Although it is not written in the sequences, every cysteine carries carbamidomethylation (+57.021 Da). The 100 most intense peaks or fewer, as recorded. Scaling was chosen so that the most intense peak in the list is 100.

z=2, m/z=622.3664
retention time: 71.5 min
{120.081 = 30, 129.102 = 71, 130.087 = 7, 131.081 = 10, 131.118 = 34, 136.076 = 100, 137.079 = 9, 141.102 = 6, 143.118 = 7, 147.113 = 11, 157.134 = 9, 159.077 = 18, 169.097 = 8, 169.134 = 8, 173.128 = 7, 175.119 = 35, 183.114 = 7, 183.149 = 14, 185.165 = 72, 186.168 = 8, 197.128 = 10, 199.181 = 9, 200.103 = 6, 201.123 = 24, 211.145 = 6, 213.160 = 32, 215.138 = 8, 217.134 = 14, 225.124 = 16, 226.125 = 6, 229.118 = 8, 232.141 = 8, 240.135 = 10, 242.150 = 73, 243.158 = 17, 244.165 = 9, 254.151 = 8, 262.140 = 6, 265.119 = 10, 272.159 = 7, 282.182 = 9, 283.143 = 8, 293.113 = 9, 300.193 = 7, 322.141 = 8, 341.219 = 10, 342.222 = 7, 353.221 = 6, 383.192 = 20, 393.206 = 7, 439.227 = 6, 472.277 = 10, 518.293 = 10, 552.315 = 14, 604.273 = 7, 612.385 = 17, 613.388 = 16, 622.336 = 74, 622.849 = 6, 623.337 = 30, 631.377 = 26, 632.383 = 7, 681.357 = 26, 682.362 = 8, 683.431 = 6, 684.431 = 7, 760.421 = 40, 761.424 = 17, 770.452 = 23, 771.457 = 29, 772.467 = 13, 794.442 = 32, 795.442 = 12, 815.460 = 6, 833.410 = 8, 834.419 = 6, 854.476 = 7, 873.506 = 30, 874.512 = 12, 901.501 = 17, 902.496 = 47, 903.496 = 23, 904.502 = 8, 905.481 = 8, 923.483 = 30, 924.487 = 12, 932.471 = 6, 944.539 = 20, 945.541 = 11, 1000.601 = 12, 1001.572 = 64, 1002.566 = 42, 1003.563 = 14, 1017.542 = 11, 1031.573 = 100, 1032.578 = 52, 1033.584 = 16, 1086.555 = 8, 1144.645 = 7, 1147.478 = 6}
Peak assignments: 175.119 y1, 518.293 y4, 631.377 y5, 760.421 y6, 873.506 y7, 944.539 y8, 1031.573 y9, 213.160 b2, 300.193 b3, 282.182 b3-H2O, 353.221 b4-H2O, 185.165 a2, 254.151 internal-LSA-H2O, 272.159 internal-LSA, 186.168 a2 iso1, 632.383 y5 iso1, 761.424 y6 iso1, 874.512 y7 iso1, 945.541 y8 iso1, 1032.578 y9 iso1, 1033.584 y9 iso2
Candidate sequences:
- VLSALEIEITR (prob. 99%)
Mods: none
Error: -0.1 ppm
Bonds covered: 7 of 10
From protein: Cholesteryl ester transfer protein (cetp, A0A8P4K1R6)
Residues: 472-482
Observed mass: 1242.718 Da
Residues whose order the peaks leave open: V1-L2, E8-T10

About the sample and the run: The biological source of the sample is Dicentrarchus labrax. Sample details: material: blood serum. Enzymatic digestion was performed using trypsin. The instrument used was Orbitrap Exploris 480.